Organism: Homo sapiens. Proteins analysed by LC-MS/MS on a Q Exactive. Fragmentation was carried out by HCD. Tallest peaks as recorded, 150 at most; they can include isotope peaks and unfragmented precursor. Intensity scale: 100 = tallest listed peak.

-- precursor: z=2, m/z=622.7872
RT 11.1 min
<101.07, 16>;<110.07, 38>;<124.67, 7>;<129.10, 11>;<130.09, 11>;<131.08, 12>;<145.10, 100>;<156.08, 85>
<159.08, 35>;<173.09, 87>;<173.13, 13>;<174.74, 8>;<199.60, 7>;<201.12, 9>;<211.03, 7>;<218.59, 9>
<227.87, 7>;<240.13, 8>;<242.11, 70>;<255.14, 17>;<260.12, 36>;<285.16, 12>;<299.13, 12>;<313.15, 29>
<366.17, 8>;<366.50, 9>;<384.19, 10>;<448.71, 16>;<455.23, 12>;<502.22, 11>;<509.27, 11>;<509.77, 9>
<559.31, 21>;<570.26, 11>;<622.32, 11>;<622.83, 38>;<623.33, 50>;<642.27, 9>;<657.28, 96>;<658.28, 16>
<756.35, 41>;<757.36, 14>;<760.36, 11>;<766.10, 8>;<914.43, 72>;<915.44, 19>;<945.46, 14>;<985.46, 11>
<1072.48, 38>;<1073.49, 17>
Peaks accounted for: 156.08 -> y1, 255.14 -> y2, 384.19 -> y3, 455.23 -> y4, 570.26 -> y5, 657.28 -> y6, 756.35 -> y7, 914.43 -> y9, 985.46 -> y10, 1072.48 -> y11, 173.09 -> b2, 260.12 -> b3, 366.17 -> y3-H2O, 448.71 -> y9-H2O^2, 242.11 -> b3-H2O, 313.15 -> b4-H2O, 145.10 -> a2, 131.08 -> internal-AS-CO, 159.08 -> internal-AS, 173.13 -> internal-TV-CO, 201.12 -> internal-TV, 110.07 -> Imm-H, 658.28 -> y6+i, 757.36 -> y7+i, 915.44 -> y9+i, 1073.49 -> y11+i
Likeliest peptide: TASAGTVSDAEVH (99%)
Mods: none
Formula: C50H81N15O22
Calculated monoisotopic mass: 1243.5681 Da
Mass error: -6.6 ppm
Matched intensity: 74%
Cleavages seen: 10 of 12
Protein's organism: Homo sapiens
Observed mass: 1243.560 Da
Residues the ladder does not order: T1-A2, G5-T6